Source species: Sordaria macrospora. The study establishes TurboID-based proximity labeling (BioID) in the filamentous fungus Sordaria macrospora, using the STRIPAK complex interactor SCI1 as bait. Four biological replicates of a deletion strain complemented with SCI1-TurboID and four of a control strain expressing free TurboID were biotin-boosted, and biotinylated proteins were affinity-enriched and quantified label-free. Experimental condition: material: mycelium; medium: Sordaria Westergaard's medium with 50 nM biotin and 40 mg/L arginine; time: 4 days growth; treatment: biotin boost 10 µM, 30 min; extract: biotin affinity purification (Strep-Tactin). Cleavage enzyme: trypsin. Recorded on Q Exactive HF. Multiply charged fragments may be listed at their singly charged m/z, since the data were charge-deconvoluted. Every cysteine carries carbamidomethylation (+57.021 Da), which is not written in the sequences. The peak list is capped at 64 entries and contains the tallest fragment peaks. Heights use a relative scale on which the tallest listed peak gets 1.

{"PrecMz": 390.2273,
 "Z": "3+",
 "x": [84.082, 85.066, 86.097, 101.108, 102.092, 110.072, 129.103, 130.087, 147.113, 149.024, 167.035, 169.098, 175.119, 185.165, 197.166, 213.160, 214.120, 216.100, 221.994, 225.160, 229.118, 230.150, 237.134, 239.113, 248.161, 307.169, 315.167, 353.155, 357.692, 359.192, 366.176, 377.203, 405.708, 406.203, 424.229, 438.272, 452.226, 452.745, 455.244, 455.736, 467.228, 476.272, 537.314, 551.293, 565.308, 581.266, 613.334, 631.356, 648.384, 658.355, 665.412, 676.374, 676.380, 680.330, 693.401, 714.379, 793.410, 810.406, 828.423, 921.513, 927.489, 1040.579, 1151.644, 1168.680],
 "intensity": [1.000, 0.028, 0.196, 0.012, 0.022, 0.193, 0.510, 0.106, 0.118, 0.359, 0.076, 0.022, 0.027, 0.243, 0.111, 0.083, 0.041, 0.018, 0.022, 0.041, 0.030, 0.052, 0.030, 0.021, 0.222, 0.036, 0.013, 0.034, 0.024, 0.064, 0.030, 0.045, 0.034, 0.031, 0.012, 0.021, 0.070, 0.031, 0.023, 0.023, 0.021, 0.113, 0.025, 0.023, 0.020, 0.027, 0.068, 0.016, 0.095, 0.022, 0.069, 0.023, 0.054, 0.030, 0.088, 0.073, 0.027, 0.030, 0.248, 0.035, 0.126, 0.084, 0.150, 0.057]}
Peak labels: {"84.082": "imm. K-17", "86.097": "imm. L/I", "101.108": "a1", "110.072": "imm. H", "129.103": "y1-18", "130.087": "y1-17", "147.113": "y1", "225.160": "b2-17", "230.150": "y2-18", "248.161": "y2", "307.169": "y5^2+", "315.167": "internal VNT", "353.155": "internal NTH", "357.692": "y6^2+", "359.192": "y3-18", "366.176": "internal HVE", "377.203": "y3", "405.708": "y7-18^2+", "406.203": "y7-17^2+", "438.272": "b4-17", "452.226": "internal VNTH", "452.745": "b8-17^2+", "455.244": "y8-18^2+", "455.736": "y8-17^2+", "467.228": "internal THVE", "476.272": "y4", "613.334": "y5", "665.412": "a6", "676.380": "b6-17", "693.401": "b6", "714.379": "y6", "810.406": "y7-18", "828.423": "y7", "921.513": "b8", "927.489": "y8", "1040.579": "y9"}
Plausible peptides:
1) KLVNTHVETK 99%
Modifications: none
Molecular formula: C51H89N15O16
Error: -0.9 ppm
Protein: AMP-dependent synthetase/ligase domain-containing protein (SMACR_01764, A0A8S9A0U6)
Organism: Sordaria macrospora
Measured neutral mass: 1167.660 Da
Residues the ladder does not order: none